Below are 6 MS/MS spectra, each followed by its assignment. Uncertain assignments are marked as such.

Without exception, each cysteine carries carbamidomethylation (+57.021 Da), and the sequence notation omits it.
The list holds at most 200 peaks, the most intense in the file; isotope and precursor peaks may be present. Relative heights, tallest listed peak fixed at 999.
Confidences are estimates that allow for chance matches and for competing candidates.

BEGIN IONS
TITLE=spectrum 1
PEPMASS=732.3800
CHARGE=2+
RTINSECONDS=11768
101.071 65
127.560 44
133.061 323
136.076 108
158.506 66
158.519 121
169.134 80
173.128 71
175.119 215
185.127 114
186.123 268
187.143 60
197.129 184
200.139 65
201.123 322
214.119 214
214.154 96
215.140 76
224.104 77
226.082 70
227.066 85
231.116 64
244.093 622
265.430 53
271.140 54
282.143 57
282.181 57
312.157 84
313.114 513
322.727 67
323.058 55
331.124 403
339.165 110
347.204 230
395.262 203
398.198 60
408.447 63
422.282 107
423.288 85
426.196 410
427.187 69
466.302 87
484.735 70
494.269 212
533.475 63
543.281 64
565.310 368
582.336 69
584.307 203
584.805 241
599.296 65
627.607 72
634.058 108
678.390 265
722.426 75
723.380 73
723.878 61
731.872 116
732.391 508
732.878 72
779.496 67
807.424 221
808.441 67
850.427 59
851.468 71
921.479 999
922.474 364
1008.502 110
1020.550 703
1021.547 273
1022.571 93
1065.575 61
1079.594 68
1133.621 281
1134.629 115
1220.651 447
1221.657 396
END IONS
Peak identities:
175.12: y1
347.20: y3
494.27: y4
565.31: y5
678.39: y6
807.42: y7
921.48: y8
1020.55: y9
1133.62: y10
1220.65: y11
244.09: b2
331.12: b3
543.28: b5
226.08: b2-H2O
227.07: b2-NH3
313.11: b3-H2O
426.20: b4-H2O
427.19: b4-NH3
723.38: prec-H2O²⁺
173.13: int(SL-CO)
185.13: int(LA)
186.12: int(VN-CO)
201.12: int(SL)
214.12: int(VN)
101.07: imm(Q)
723.88: prec-H2O²⁺ iso1
922.47: y8 iso1
1021.55: y9 iso1
1134.63: y10 iso1
1221.66: y11 iso1
What it could be:
* N(deam)QSLVNELAFTAR, 65%
* NQ(deam)SLVNELAFTAR, 35%
Organism: Homo sapiens
Measured neutral mass: 1462.745 Da

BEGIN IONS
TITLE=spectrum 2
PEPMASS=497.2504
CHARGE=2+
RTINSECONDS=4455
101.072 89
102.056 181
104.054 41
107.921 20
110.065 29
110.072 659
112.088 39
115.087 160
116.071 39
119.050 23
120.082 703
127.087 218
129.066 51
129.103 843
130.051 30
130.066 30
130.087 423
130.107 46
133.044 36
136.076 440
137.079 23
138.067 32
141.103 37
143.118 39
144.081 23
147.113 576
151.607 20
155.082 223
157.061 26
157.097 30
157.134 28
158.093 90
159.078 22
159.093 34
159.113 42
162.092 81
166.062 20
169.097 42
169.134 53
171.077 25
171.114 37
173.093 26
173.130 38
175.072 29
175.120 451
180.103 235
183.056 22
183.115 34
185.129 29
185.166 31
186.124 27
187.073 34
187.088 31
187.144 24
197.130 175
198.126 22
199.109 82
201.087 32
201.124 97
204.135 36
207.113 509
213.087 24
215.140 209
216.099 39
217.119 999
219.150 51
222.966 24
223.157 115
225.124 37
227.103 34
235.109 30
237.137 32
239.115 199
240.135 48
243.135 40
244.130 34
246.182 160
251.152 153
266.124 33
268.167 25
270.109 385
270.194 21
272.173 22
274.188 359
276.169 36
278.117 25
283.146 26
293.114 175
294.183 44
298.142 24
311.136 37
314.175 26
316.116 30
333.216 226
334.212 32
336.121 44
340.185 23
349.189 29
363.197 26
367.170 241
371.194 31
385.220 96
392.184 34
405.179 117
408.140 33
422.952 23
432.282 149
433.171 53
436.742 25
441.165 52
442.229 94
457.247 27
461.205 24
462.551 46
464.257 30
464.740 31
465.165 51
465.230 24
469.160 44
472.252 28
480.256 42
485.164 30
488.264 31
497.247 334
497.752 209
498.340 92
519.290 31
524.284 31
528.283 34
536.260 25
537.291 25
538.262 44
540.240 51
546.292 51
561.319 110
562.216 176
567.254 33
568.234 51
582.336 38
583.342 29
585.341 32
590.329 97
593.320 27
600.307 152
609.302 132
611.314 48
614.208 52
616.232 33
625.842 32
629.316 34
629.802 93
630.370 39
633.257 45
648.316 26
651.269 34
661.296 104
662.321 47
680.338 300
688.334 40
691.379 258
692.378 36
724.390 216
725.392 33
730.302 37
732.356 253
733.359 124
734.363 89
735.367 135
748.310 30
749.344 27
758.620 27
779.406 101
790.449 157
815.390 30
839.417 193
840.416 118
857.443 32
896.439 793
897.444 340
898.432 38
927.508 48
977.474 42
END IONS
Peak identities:
147.11: y1
246.18: y2
333.22: y3
432.28: y4
561.32: y5
724.39: y6
839.42: y7
896.44: y8
155.08: b2
270.11: b3
433.17: b4
562.22: b5
748.31: b7
129.10: y1-H2O
130.09: y1-NH3
730.30: b7-H2O
127.09: a2
405.18: a4
497.25: prec²⁺
336.12: int(GDY)
392.18: int(YEV)
408.14: int(DYE)
465.17: int(GDYE)
102.06: imm(E)
136.08: imm(Y)
137.08: imm(Y) iso1
497.75: prec²⁺ iso1
725.39: y6 iso1
840.42: y7 iso1
897.44: y8 iso1
What it could be:
* PGDYEVSVK, 99%
Organism: Homo sapiens
Measured neutral mass: 992.486 Da

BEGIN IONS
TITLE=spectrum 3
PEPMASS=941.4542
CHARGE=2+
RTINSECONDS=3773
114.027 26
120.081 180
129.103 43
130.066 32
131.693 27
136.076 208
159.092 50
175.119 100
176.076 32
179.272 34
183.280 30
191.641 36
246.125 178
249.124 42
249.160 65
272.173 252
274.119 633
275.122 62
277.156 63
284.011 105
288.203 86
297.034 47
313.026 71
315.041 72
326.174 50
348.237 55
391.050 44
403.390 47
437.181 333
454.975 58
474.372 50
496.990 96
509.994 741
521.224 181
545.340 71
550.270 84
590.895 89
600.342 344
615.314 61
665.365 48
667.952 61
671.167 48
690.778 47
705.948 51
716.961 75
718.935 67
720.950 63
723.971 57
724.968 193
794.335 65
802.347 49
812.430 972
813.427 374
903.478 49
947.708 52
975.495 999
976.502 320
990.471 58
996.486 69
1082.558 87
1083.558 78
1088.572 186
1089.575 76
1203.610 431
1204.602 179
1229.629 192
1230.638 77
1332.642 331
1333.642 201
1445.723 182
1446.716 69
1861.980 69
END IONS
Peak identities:
175.12: y1
272.17: y2
600.34: y5
812.43: y7
975.50: y8
1088.57: y9
1203.61: y10
1332.64: y11
1445.72: y12
274.12: b2
437.18: b3
550.27: b4
794.34: b6
246.13: a2
249.16: int(YL-CO)
277.16: int(YL)
521.22: int(YLEN(deam))
136.08: imm(Y)
159.09: imm(W)
275.12: b2 iso1
813.43: y7 iso1
976.50: y8 iso1
1089.58: y9 iso1
1333.64: y11 iso1
1446.72: y12 iso1
What it could be:
* SWYLEN(deam)IYPDSQIPR, 99%
Measured neutral mass: 1880.894 Da

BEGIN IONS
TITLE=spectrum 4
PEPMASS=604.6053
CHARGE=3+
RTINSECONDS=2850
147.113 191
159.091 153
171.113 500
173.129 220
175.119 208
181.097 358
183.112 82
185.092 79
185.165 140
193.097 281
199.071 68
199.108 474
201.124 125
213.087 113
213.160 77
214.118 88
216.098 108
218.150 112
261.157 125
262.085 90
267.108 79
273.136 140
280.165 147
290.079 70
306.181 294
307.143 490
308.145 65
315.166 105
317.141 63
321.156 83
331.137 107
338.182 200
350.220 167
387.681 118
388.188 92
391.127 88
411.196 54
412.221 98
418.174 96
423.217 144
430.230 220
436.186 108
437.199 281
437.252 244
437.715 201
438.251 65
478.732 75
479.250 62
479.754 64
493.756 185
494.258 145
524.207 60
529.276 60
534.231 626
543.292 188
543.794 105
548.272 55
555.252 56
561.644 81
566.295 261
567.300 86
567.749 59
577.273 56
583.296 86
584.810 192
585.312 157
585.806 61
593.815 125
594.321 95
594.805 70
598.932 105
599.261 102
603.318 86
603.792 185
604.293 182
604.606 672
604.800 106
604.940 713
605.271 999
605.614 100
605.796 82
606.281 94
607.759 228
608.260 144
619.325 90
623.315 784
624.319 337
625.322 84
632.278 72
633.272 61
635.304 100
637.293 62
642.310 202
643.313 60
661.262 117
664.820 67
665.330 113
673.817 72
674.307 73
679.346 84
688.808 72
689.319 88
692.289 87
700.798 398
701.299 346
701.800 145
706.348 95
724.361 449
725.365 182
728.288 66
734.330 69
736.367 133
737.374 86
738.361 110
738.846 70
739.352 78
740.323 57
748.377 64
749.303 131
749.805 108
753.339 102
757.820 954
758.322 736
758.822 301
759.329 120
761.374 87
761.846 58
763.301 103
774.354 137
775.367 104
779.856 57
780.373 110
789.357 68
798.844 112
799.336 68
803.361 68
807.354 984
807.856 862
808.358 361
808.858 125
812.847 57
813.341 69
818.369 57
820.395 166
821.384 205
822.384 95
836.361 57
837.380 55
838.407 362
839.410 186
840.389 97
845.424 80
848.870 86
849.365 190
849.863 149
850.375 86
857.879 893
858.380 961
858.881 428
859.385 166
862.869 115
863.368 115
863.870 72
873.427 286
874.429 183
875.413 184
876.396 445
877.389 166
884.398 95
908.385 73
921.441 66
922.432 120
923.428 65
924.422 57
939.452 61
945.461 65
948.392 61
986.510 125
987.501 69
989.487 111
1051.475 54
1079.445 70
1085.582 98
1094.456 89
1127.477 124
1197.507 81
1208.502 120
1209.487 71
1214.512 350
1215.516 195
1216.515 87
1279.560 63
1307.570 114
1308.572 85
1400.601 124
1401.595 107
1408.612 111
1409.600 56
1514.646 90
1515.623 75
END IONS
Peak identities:
147.11: y1
307.14: y2
436.19: y3
728.29: y5
884.40: y6
1127.48: y8
1214.51: y9
607.76: y9²⁺
1400.60: y10
700.80: y10²⁺
1514.65: y11
757.82: y11²⁺
807.35: y12²⁺
857.88: y13²⁺
199.11: b2
412.22: b4
753.34: b12²⁺
418.17: y3-H2O
692.29: y10-NH3²⁺
749.30: y11-NH3²⁺
798.84: y12-NH3²⁺
848.87: y13-H2O²⁺
849.37: y13-NH3²⁺
181.10: b2-H2O
280.17: b3-H2O
171.11: a2
598.93: prec-NH3³⁺
604.61: prec³⁺
315.17: int(TVN)
159.09: imm(W)
308.15: y2 iso1
599.26: prec-NH3³⁺ iso1
604.94: prec³⁺ iso1
605.27: prec³⁺ iso2
608.26: y9²⁺ iso1
701.30: y10²⁺ iso1
701.80: y10²⁺ iso2
749.81: y11-NH3²⁺ iso1
758.32: y11²⁺ iso1
758.82: y11²⁺ iso2
759.33: y11²⁺ iso3
807.86: y12²⁺ iso1
808.36: y12²⁺ iso2
808.86: y12²⁺ iso3
849.86: y13-NH3²⁺ iso1
858.38: y13²⁺ iso1
858.88: y13²⁺ iso2
859.39: y13²⁺ iso3
1215.52: y9 iso1
1216.52: y9 iso2
1401.60: y10 iso1
What it could be:
* PTVNWSNERYEECK, 99%
Organism: Homo sapiens
Measured neutral mass: 1810.794 Da

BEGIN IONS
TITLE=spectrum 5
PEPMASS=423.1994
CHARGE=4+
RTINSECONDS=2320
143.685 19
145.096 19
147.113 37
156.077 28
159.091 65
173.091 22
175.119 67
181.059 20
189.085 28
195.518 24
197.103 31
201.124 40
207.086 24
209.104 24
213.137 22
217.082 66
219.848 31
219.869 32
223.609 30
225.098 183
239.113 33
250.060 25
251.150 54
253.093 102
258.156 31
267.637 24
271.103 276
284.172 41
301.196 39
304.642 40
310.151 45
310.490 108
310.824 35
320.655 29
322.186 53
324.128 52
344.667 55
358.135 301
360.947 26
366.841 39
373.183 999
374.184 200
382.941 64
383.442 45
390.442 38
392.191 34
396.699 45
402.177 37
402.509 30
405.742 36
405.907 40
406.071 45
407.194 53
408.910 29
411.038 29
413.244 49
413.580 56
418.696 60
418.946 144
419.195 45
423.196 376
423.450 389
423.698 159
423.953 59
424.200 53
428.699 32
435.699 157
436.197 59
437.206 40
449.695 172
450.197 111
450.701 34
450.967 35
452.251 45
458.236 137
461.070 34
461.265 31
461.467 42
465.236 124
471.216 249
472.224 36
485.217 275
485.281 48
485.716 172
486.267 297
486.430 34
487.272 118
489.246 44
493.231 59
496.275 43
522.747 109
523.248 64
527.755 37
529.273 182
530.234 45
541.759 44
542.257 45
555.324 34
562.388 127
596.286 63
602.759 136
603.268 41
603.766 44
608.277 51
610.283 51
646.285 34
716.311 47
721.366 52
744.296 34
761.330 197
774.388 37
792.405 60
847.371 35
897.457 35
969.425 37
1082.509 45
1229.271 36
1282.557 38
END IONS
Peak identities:
271.10: y2
358.14: y3
471.22: y4
608.28: y5
304.64: y5²⁺
721.37: y6
792.41: y7
396.70: y7²⁺
465.24: y8²⁺
310.49: y8³⁺
522.75: y9²⁺
602.76: y10²⁺
402.18: y10³⁺
258.16: b2
373.18: b3
486.27: b4
646.29: b5
761.33: b6
449.70: b7²⁺
969.43: b8
485.22: b8²⁺
1082.51: b9
541.76: b9²⁺
610.28: b10²⁺
407.19: b10³⁺
253.09: y2-H2O
774.39: y7-H2O
744.30: b6-NH3
418.70: prec-H2O⁴⁺
418.95: prec-NH3⁴⁺
197.10: int(SH-CO)
201.12: int(IS)
207.09: int(SH-H2O)
209.10: int(HA)
217.08: int(TD)
225.10: int(SH)
251.15: int(LH)
322.19: int(HAL)
324.13: int(DHA)
310.82: y8³⁺ iso1
374.18: b3 iso1
402.51: y10³⁺ iso1
419.20: prec-NH3⁴⁺ iso1
450.20: b7²⁺ iso1
450.70: b7²⁺ iso2
472.22: y4 iso1
485.72: b8²⁺ iso1
487.27: b4 iso1
523.25: y9²⁺ iso1
542.26: b9²⁺ iso1
What it could be:
* RTDLCDHALHISHD, 99%
Organism: Homo sapiens
Measured neutral mass: 1688.768 Da

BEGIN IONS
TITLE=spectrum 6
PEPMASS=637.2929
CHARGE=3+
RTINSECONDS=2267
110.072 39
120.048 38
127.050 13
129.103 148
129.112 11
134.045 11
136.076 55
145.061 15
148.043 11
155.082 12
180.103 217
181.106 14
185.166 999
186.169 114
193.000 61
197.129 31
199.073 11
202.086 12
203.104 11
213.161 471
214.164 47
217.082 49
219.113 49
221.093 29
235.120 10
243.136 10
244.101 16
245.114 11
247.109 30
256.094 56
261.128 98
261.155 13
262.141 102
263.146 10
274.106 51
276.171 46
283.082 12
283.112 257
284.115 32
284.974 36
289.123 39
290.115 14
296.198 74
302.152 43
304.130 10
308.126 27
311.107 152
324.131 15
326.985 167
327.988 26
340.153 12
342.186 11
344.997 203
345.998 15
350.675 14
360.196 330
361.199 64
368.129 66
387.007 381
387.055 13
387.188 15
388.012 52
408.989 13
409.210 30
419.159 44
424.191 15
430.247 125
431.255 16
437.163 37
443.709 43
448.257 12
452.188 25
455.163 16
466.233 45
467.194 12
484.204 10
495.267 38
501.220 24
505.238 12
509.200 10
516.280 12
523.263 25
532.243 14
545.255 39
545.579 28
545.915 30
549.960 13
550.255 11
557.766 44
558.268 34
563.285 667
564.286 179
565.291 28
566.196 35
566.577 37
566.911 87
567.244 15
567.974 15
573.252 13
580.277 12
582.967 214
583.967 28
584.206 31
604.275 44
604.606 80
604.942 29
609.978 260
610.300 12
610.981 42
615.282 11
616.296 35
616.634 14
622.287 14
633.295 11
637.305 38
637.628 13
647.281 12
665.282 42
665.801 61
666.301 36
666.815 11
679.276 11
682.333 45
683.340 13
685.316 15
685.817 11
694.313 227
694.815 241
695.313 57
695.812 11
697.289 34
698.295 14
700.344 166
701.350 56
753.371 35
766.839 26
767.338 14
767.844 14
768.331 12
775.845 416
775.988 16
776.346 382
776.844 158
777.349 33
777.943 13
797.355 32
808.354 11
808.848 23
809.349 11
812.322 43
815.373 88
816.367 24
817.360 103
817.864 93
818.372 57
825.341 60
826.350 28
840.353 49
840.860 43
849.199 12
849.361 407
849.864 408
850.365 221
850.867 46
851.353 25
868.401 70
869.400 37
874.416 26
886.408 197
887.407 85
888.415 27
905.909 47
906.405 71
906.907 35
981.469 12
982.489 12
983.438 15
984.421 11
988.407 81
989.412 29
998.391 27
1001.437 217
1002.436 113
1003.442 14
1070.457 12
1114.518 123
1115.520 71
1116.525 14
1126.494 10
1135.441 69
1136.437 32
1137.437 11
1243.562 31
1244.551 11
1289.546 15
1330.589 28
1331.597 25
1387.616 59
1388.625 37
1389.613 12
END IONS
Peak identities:
134.05: y1
262.14: y2
409.21: y3
466.23: y4
563.29: y5
700.34: y6
350.68: y6²⁺
815.37: y7
886.41: y8
443.71: y8²⁺
1001.44: y9
501.22: y9²⁺
1114.52: y10
557.77: y10²⁺
1243.56: y11
622.29: y11²⁺
1330.59: y12
665.80: y12²⁺
1387.62: y13
694.31: y13²⁺
775.85: y14²⁺
849.36: y15²⁺
566.58: y15³⁺
905.91: y16²⁺
604.28: y16³⁺
213.16: b2
360.20: b3
523.26: b4
580.28: b5
245.11: y2-NH3
682.33: y6-H2O
797.36: y7-H2O
868.40: y8-H2O
766.84: y14-H2O²⁺
817.36: y15-CH4SO²⁺
840.35: y15-H2O²⁺
296.20: b3-CH4SO
342.19: b3-H2O
516.28: b5-CH4SO
185.17: a2
495.27: a4
127.05: int(GS-H2O)
145.06: int(GS)
155.08: int(PG)
199.07: int(SE-H2O)
217.08: int(SE)
221.09: int(YG)
235.12: int(HP)
243.14: int(EL)
256.09: int(GSE-H2O)
261.13: int(LM(ox))
274.11: int(GSE)
276.17: int(FK)
283.11: int(M(ox)Y-CO)
290.12: int(YGS-H2O)
302.15: int(PGF)
308.13: int(YGS)
311.11: int(M(ox)Y)
324.13: int(ADH)
368.13: int(M(ox)YG)
387.19: int(GSEL)
424.19: int(LM(ox)Y)
430.25: int(PGFK)
455.16: int(M(ox)YGS)
110.07: imm(H)
136.08: imm(Y)
186.17: a2 iso1
214.16: b2 iso1
263.15: y2 iso1
284.12: int(M(ox)Y-CO) iso1
361.20: b3 iso1
558.27: y10²⁺ iso1
564.29: y5 iso1
565.29: y5 iso2
604.61: y16³⁺ iso1
604.94: y16³⁺ iso2
666.30: y12²⁺ iso1
683.34: y6-H2O iso1
694.82: y13²⁺ iso1
695.31: y13²⁺ iso2
695.81: y13²⁺ iso3
701.35: y6 iso1
767.34: y14-H2O²⁺ iso1
767.84: y14-H2O²⁺ iso2
776.35: y14²⁺ iso1
776.84: y14²⁺ iso2
777.35: y14²⁺ iso3
817.86: y15-CH4SO²⁺ iso1
818.37: y15-CH4SO²⁺ iso2
840.86: y15-H2O²⁺ iso1
849.86: y15²⁺ iso1
850.37: y15²⁺ iso2
850.87: y15²⁺ iso3
869.40: y8-H2O iso1
887.41: y8 iso1
888.42: y8 iso2
906.41: y16²⁺ iso1
906.91: y16²⁺ iso2
1002.44: y9 iso1
1003.44: y9 iso2
1115.52: y10 iso1
1116.53: y10 iso2
1331.60: y12 iso1
1388.63: y13 iso1
What it could be:
* VLM(ox)YGSELDADHPGFKD, 99%
Measured neutral mass: 1908.857 Da

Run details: The sample analysed here came from Homo sapiens. Fragmentation type: HCD.